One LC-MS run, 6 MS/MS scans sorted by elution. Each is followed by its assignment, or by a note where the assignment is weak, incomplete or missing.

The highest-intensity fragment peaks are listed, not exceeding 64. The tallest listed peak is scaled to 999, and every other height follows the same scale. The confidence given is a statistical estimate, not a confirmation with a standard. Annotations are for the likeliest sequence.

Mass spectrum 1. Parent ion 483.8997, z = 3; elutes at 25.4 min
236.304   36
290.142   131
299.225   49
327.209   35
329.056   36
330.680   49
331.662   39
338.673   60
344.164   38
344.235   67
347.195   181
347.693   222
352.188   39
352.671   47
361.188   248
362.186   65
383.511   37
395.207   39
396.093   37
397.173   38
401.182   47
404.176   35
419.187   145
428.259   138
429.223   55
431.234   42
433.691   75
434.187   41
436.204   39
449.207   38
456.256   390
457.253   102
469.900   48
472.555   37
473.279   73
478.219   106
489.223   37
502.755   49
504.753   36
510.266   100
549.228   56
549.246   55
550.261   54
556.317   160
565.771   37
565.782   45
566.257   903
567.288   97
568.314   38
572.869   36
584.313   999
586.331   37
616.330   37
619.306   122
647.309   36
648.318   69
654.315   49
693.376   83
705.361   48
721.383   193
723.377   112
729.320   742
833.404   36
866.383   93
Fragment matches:
290.142: y2
299.225: a2
327.209: b2
352.188: b5-H2O++
352.671: b5-NH3++
361.188: b5++
401.182: y3-H2O
419.187: y3
428.259: a3
433.691: y6++
456.256: b3
478.219: precursor-NH3+++
549.228: y4-NH3
556.317: a4
566.257: y4
567.288: b4-NH3
584.313: b4
693.376: a5
721.383: b5
729.320: y5
866.383: y6
Top candidate: (cam)-RIEQHYFEDR
Confidence: 0.70
Could also be: anything else, 0.30

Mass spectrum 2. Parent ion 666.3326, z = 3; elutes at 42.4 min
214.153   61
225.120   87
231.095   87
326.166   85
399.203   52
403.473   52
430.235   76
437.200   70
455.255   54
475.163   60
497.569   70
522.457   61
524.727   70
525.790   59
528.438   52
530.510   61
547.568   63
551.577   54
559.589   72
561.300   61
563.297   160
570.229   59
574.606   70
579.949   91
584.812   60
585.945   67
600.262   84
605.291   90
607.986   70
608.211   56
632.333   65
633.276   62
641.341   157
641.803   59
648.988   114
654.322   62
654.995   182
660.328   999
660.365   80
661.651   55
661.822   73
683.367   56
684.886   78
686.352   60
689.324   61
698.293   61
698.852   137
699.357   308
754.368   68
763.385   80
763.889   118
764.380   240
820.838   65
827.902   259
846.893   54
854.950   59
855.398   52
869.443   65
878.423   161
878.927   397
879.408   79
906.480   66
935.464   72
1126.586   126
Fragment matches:
214.153: a2
225.120: b2-NH3
326.166: b3-NH3
563.297: y9++
632.333: y5
641.341: y11++
660.328: precursor-H2O+++
698.293: b6-H2O
698.852: y12++
754.368: y13-H2O++
763.385: y13++
763.889: y13++ iso1
827.902: y14++
878.423: y15++
Top candidate: QLTEEDGVH(cam)SVIEENIK
Confidence: 0.35
Could also be: anything else, 0.65

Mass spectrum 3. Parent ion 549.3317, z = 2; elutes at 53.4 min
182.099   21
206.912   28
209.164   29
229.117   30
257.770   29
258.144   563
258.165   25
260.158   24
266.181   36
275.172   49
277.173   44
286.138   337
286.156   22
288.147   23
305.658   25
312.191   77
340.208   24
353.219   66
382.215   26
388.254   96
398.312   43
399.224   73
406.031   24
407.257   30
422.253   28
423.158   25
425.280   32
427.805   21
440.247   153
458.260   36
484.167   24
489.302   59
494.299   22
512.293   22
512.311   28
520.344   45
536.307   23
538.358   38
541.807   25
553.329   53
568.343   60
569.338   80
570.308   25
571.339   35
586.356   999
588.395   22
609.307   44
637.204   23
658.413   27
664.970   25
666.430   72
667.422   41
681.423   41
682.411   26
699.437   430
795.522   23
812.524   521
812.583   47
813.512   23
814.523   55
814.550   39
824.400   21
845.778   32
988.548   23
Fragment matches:
258.144: a2
275.172: y2
286.138: b2
312.191: internal LPT
388.254: y3
399.224: b3
440.247: internal PTIQ
489.302: y4
494.299: b4-H2O
512.311: b4
568.343: y5-H2O
586.356: y5
681.423: y6-H2O
682.411: y6-NH3
699.437: y6
812.524: y7
Top candidate: (cam)-DLILPTIQK
Confidence: 0.65
Could also be: D(cam)LILPTIQK, 0.05; anything else, 0.30
Positional isomers that this scan does not fully resolve.

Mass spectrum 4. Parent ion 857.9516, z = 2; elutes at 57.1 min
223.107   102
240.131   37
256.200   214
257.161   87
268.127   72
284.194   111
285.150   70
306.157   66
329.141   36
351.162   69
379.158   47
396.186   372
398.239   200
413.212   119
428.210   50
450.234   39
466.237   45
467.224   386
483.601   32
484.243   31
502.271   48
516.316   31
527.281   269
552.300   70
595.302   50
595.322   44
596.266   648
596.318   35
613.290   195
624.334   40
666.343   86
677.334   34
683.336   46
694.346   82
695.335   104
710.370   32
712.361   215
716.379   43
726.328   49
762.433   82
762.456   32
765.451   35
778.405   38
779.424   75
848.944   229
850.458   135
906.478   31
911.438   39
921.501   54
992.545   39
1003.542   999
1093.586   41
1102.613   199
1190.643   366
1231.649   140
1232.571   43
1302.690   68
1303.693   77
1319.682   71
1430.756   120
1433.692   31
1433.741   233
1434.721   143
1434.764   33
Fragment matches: no assignments
Top candidate: not identified

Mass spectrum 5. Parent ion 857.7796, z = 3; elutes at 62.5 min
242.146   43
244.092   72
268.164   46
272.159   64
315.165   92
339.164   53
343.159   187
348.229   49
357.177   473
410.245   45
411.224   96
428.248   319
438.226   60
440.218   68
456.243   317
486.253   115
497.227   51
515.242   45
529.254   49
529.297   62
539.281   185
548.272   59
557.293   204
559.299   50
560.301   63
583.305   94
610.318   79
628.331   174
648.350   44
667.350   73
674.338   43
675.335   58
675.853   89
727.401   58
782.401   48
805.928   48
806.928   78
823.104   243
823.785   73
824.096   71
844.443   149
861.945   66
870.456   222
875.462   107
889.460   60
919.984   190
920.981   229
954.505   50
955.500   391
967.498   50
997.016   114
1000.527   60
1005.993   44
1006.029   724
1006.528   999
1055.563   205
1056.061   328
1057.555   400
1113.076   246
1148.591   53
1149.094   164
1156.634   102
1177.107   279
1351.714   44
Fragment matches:
242.146: b3
339.164: b4-H2O
357.177: b4
428.248: a5
456.243: b5
529.297: a6
539.281: b6-H2O
557.293: b6
610.318: b7-H2O
628.331: b7
675.335: b13-H2O++
727.401: b8
Top candidate: LGADVTAVEFLGH(cam)VGGVGIDMEISK
Confidence: 0.20
Could also be: LGADVTAVEFLGHVGGVGIDM(cam)EISK, 0.05; LGADVTAVEFLGHVGGVGIDME(cam)ISK, 0.05; anything else, 0.70
Positional isomers that this scan does not fully resolve.

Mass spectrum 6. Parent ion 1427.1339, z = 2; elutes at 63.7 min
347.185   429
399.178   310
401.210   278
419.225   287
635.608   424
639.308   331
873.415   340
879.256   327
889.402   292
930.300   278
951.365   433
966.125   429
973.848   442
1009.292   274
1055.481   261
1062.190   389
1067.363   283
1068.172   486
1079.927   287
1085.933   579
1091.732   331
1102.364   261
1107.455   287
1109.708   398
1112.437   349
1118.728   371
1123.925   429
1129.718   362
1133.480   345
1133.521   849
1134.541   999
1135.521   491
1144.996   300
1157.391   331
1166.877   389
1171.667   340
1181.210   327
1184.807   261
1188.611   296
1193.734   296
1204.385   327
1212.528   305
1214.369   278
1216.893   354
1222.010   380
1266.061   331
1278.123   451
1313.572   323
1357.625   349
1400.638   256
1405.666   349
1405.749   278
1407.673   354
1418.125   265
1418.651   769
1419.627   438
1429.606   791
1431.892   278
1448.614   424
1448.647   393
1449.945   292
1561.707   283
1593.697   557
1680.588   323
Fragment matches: no assignments
Top candidate: unassigned

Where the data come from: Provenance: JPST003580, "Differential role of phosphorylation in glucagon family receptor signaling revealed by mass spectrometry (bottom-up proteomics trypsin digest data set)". The sample was taken from Homo sapiens. FreeStyle 293-F lysates; anti-FLAG (or streptavidin) enrichment on AssayMap Bravo; reduction, alkylation, trypsin/Lys-C digest; nanoElute C18 80 min gradient on timsTOF Pro, DDA-PASEF and DIA-PASEF; Mascot search and Skyline quantification. Conditions of this sample: strain: FreeStyle 293-F; material: cells; treatment: biotinylated GCGR agonist; dose: 1 µM; time: 10 min. Enzyme used for proteolysis: trypsin.